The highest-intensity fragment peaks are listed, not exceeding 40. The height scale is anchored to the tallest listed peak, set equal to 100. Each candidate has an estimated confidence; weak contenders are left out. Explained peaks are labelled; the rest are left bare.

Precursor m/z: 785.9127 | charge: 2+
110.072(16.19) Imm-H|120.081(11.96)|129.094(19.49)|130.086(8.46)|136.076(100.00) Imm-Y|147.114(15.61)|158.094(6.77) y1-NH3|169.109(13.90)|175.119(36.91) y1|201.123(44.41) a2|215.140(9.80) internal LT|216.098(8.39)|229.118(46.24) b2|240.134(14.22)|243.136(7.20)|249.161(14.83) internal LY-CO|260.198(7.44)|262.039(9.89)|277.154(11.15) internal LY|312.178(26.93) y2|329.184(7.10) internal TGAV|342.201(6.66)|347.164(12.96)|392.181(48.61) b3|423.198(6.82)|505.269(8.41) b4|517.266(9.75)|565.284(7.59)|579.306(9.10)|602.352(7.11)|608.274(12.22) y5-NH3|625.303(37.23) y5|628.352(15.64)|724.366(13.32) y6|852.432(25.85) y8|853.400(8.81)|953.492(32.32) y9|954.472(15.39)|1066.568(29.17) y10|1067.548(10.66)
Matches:
  DLYILTGAVPSEHR | 0.99
PTMs: none
Elemental formula: C70H111N19O22
Theoretical neutral mass: 1569.8151 Da
Error: -2.7 ppm
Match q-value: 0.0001
Observed mass: 1569.811 Da
Order not fixed by the main ion series: D1-L2, G7-A8, P10-E12

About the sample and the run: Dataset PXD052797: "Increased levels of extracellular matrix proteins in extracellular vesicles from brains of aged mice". In terms of species, the sample is from Mus musculus. Conditions of this sample: strain: C57BL/6J; material: brain extracellular vesicles. Proteolytic enzyme: trypsin. The spectra were recorded on Q Exactive HF.